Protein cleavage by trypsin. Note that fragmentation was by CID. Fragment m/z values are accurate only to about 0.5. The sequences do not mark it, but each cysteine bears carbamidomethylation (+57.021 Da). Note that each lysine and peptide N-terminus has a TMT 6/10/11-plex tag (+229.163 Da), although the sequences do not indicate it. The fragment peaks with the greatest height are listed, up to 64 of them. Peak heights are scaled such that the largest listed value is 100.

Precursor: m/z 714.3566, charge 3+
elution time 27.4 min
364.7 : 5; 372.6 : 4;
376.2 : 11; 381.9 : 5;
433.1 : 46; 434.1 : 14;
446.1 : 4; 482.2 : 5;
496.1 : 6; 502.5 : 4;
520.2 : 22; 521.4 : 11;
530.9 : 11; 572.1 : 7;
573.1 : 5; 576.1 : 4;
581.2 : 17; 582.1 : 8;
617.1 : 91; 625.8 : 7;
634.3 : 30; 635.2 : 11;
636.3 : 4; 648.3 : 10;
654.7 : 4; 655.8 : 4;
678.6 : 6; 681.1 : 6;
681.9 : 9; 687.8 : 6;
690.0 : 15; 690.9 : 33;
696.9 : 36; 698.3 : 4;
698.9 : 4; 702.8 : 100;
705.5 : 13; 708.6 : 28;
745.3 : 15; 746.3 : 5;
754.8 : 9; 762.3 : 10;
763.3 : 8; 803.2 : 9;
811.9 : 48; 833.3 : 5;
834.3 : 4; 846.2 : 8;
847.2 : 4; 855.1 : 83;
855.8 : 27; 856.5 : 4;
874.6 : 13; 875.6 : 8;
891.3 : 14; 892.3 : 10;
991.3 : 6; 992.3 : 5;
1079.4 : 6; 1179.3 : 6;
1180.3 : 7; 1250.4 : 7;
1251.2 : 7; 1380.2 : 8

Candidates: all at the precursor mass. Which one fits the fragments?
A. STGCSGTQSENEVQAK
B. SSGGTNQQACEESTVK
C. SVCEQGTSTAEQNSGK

Choice C, SVCEQGTSTAEQNSGK.

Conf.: high, 99%
Ions assigned: 376.2 is y1+; 433.1 is y2+; 434.1 is y2+ isotope; 520.2 is y3+; 530.9 is b8-H2O++; 581.2 is b9-H2O++; 625.8 is b10++; 634.3 is y4+; 635.2 is y4+ isotope; 654.7 is y11++; 708.6 is precursor-H2O+++; 745.3 is y5-NH3+ or b12-H2O++; 754.8 is b12++; 762.3 is y5+; 833.3 is b5+; 855.1 is b14++; 874.6 is b15-H2O++; 891.3 is y6+; 892.3 is y6+ isotope; 991.3 is b7+; 992.3 is b7+ isotope; 1250.4 is b10+